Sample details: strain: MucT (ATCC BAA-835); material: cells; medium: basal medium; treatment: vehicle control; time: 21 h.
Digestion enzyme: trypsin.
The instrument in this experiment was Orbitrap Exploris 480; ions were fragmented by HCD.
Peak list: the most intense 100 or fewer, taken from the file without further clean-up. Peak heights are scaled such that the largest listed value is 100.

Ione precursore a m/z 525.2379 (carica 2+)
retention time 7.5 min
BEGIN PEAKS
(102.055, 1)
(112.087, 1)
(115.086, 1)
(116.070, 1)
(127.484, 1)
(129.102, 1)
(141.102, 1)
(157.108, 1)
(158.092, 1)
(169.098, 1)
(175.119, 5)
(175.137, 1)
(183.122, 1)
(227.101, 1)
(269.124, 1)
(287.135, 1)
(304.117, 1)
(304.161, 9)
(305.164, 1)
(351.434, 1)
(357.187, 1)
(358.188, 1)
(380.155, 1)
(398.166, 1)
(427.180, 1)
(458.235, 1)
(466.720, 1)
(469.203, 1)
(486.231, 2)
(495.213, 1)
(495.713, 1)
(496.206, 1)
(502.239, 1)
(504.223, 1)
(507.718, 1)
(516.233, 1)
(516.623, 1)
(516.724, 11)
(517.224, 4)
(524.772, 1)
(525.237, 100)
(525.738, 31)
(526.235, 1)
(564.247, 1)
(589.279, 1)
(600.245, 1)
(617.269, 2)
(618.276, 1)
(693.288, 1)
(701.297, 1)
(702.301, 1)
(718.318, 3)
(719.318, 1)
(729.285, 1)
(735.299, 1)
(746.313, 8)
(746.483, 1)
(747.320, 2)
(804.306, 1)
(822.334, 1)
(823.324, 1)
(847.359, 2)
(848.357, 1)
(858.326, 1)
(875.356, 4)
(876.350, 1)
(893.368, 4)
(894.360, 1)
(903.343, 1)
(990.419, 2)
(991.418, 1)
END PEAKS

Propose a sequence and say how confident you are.
  RAEEMEER [99%]

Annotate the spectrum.
102.055 → immonium E
112.087 → immonium R-NH3
157.108 → y1-H2O+
158.092 → y1-NH3+
175.119 → y1+
287.135 → y2-NH3+
304.161 → y2+
305.164 → y2+ 13C
357.187 → b3+
358.188 → b3+ 13C
458.235 → a4+
469.203 → b4-NH3+
486.231 → b4+
516.233 → precursor-H2O++
516.724 → precursor-NH3++
517.224 → precursor-NH3++ 13C
525.237 → precursor++
525.738 → precursor++ 13C
526.235 → precursor++ 13C2
564.247 → y4+
589.279 → a5+
600.245 → b5-NH3+
617.269 → b5+
618.276 → b5+ 13C
693.288 → y5+
718.318 → a6+
719.318 → a6+ 13C
729.285 → b6-NH3+
746.313 → b6+
747.320 → b6+ 13C
822.334 → y6+
847.359 → a7+
848.357 → a7+ 13C
858.326 → b7-NH3+
875.356 → b7+
893.368 → y7+

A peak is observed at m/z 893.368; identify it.
The peak at m/z 893.368 comes from y7+, that is, the last 7 residues (AEEMEER), charge 1+.

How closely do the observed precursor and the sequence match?
m/z calculated: 525.2377. Resulting error: +0.5 ppm.

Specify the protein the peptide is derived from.
Pyrroline-5-carboxylate reductase (proC, B2UP30), residues 261 to 268.

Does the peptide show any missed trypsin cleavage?
Yes, 1: after R1.